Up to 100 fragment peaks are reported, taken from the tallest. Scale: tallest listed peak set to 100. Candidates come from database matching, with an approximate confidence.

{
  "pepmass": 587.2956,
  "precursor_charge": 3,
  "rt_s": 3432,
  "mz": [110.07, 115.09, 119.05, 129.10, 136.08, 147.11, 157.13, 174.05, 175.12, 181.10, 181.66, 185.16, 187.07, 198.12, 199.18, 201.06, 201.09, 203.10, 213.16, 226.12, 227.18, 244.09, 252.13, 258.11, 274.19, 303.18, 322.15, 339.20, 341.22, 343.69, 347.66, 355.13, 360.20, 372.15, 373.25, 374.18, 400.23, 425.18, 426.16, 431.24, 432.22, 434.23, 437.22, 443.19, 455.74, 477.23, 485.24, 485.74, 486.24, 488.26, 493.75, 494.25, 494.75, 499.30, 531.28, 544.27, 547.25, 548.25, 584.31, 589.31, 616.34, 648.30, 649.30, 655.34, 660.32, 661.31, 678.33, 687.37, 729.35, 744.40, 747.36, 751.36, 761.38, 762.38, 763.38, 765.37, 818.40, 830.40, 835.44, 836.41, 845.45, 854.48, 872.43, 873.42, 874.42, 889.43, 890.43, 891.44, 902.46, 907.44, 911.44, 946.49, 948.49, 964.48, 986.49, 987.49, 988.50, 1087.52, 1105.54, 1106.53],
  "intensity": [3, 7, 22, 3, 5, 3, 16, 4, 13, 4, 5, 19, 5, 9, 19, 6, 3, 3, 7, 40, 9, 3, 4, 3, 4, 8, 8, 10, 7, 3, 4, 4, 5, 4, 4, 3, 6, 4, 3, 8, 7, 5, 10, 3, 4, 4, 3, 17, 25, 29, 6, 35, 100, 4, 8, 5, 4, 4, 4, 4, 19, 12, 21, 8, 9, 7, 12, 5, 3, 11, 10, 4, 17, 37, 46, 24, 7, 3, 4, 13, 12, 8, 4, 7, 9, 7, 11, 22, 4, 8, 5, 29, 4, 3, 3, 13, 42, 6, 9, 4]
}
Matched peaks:
175.12,y1 +R
360.20,y3 +AN
431.24,y4 +A
488.26,y5 +G
678.33,y6 +W[Trp->Kynurenin]
765.37,y7 +S
836.41,y8 +A
907.44,y9 +A
1105.54,y11 +PT
213.16,b2 +LV
341.22,b3 +Q
584.31,b6 +GGE
655.34,b7 +A
661.31,y6-NH3
747.36,y7-H2O
374.18,y7-H2O^2
818.40,y8-H2O
889.43,y9-H2O
1087.52,y11-H2O
544.27,y11-H2O^2
835.44,b9-H2O
185.16,a2
244.09,int. GGE
258.11,int. GEA
372.15,int. QGGE
Likeliest peptide: LVQGGEAPTAASW[Trp->Kynurenin]GAANR - very likely
PTMs: oxidation to kynurenine on W13 | Mass error: +0.0 ppm | Explained intensity: 21% | Bonds covered: 12 of 17 | Protein match: Glutamine synthetase (glnA2, P9WN37) | Protein positions: 299-316 | Taxon: Mycobacterium tuberculosis | Observed mass: 1758.865 Da

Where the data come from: The sample is from Mycobacterium tuberculosis H37Rv. Protein digestion was performed with trypsin. Analysis was carried out on Orbitrap Eclipse.